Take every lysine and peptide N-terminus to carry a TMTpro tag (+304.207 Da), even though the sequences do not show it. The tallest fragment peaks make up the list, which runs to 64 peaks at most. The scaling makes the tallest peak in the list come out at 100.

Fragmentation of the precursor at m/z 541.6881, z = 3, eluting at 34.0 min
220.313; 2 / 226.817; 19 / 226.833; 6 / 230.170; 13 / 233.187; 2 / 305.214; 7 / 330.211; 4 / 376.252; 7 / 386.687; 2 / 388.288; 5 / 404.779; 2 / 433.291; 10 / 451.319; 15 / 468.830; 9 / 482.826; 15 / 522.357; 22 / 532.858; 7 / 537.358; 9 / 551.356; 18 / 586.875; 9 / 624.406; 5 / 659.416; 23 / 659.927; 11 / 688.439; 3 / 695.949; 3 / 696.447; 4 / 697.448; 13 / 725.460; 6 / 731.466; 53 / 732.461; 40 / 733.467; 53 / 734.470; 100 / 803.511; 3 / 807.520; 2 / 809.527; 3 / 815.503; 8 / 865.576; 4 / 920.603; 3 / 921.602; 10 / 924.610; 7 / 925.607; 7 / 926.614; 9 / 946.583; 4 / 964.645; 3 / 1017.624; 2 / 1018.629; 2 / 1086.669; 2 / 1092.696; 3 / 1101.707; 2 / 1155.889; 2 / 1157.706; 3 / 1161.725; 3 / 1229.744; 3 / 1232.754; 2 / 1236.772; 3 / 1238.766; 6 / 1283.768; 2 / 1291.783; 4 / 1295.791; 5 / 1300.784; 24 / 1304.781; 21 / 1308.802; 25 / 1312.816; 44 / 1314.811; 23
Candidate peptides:
1. AKGVHAK: very strong
Modifications: only the fixed ones; Precursor error: -1.5 ppm; Share of listed intensity explained: 21%; Bond coverage: 6 of 6; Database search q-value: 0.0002; Order taken from the database: none
Ions assigned:
305.214  intact tag
330.211  y3^2
376.252  b1
404.779  b2^2
433.291  b3^2
451.319  y1
482.826  b4^2
522.357  y2
551.356  b5^2
586.875  b6^2
624.406  y6^2
659.416  y3
815.503  y5
865.576  b3
964.645  b4
1101.707  b5

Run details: Peptides were generated by digestion with trypsin. The instrument used was Orbitrap Fusion Lumos.